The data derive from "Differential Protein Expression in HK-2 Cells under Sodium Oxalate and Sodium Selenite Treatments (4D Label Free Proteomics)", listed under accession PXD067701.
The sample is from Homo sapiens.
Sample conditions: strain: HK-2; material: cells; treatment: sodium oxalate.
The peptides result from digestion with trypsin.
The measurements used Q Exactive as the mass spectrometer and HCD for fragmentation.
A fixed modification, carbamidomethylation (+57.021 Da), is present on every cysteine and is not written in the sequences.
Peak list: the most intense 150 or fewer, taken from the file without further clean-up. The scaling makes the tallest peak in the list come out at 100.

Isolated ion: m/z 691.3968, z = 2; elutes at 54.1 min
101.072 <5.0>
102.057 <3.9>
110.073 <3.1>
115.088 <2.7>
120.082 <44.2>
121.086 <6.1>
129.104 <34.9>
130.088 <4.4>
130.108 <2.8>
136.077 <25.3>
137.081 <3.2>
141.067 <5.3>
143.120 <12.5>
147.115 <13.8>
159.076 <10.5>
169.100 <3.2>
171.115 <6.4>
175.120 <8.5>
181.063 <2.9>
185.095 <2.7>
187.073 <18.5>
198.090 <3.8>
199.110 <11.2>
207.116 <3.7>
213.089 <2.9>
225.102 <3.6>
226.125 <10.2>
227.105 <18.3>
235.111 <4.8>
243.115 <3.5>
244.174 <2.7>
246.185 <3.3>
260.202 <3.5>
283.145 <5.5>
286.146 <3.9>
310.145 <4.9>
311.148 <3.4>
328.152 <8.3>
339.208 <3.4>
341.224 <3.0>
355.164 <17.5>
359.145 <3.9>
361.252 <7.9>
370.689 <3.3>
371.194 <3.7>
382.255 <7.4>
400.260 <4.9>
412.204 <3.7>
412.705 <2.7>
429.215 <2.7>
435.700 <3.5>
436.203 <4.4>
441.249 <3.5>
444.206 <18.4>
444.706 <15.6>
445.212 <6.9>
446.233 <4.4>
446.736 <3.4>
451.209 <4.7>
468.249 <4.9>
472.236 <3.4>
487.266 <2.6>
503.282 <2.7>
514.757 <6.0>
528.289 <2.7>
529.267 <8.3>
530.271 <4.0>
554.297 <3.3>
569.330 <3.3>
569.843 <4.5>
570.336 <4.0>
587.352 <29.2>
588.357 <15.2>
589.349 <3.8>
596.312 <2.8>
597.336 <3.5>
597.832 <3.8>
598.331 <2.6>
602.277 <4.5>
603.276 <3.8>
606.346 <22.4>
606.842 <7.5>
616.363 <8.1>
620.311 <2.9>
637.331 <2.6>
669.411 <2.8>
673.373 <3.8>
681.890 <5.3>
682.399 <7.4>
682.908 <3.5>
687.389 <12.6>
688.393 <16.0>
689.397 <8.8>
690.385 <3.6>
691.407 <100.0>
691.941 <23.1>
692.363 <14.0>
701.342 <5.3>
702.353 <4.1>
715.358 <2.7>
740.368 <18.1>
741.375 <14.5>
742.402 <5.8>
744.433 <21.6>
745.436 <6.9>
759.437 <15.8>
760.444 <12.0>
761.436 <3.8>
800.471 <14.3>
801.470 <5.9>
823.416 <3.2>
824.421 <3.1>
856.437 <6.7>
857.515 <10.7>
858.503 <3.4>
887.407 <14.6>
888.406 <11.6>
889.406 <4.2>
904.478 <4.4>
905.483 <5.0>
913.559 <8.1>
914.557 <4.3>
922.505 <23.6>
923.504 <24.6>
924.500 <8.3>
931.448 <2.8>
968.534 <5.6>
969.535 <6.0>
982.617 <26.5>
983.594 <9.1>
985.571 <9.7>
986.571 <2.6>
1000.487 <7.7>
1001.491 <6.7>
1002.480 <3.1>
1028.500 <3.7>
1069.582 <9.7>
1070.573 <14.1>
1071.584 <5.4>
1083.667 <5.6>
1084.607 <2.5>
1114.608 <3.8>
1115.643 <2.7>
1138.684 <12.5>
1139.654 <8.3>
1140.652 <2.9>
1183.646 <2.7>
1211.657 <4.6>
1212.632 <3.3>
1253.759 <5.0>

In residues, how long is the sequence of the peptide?
The peptide has 13 residues.

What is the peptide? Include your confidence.
GIPEQIGALQEVK - 99%

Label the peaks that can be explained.
101.072 imm Q, 102.057 imm E, 129.104 y(1)-H2O, 130.088 y(1)-NH3, 130.108 y(1)-H2O isotope, 143.120 a(2), 147.115 y(1), 171.115 b(2), 246.185 y(2), 503.282 y(4), 597.336 y(11)-H2O^2+, 597.832 y(11)-NH3^2+, 598.331 y(11)-NH3^2+ isotope, 606.346 y(11)^2+, 606.842 y(11)^2+ isotope, 616.363 y(5), 669.411 y(6)-H2O, 682.399 precursor-H2O^2+, 744.433 y(7), 745.436 y(7) isotope, 857.515 y(8), 968.534 y(9)-NH3, 969.535 y(9)-NH3 isotope, 985.571 y(9), 986.571 y(9) isotope, 1114.608 y(10), 1211.657 y(11)

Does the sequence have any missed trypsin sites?
Zero.